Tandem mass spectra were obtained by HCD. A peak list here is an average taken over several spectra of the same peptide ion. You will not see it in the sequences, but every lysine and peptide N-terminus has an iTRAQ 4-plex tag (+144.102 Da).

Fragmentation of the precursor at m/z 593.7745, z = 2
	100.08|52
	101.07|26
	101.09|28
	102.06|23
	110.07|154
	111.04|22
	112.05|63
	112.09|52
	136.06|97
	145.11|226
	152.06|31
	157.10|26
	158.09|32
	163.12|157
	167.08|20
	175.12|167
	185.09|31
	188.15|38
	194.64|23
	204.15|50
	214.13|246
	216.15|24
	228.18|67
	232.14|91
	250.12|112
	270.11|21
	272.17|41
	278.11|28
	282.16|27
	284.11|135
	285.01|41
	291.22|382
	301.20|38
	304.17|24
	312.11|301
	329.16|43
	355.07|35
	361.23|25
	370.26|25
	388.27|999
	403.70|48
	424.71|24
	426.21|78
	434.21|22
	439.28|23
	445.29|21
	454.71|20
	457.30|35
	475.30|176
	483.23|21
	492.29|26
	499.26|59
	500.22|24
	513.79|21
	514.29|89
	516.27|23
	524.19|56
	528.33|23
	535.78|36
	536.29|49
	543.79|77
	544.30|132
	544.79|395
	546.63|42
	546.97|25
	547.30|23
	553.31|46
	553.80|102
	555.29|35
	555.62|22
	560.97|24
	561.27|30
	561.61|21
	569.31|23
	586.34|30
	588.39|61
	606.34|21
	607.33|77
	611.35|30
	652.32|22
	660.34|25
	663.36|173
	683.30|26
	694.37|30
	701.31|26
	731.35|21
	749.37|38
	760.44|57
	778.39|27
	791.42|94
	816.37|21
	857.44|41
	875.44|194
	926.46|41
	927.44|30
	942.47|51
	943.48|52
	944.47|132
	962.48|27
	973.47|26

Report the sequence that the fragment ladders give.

With a charge of 2+, the precursor at m/z 593.7745 amounts to 1185.534 Da as a neutral molecule.

y series | from C-terminus | start H2O + H+ (19.018):
y1 291.22: +272.20 = K(+144.10)
y2 388.27: +97.05 = P
y3 475.30: +87.03 = S
y5 663.36: +188.06 = perhaps G + M, or S + T (order unknown)
y6 778.39: +115.03 = D
y7 875.44: +97.05 = P
Going from the last y ion to the whole peptide (MH+): 311.10 = S(+79.97) with the terminal +144.10

b series read N-terminus first; origin at a proton (1.007):
b1 312.11: +311.10 = S(+79.97) with the terminal +144.10
b3 524.19: +212.08 = perhaps D + P (order unknown)

Putting the steps together: S[Phospho]PD<gap 188.06>SPK. This is not a full sequence.

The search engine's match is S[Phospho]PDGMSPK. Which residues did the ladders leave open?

188.06: GM, 188.062 by calculation
Calculated mass 1185.534 Da; observed 1185.534 Da.

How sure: firm, 99%
Ion assignments: 291.22 [y1], 388.27 [y2], 475.30 [y3], 663.36 [y5], 778.39 [y6], 875.44 [y7], 312.11 [b1], 524.19 [b3], 370.26 [y2-H2O], 457.30 [y3-H2O], 857.44 [y7-H2O], 426.21 [b3-H3PO4], 483.23 [b4-H3PO4], 701.31 [b6-H3PO4], 284.11 [a1], 544.79 [prec-H3PO4^2], 157.10 [internal-SP-CO], 167.08 [internal-SP-H2O], 185.09 [internal-SP], 270.11 [internal-PDG], 145.11 [whole tag]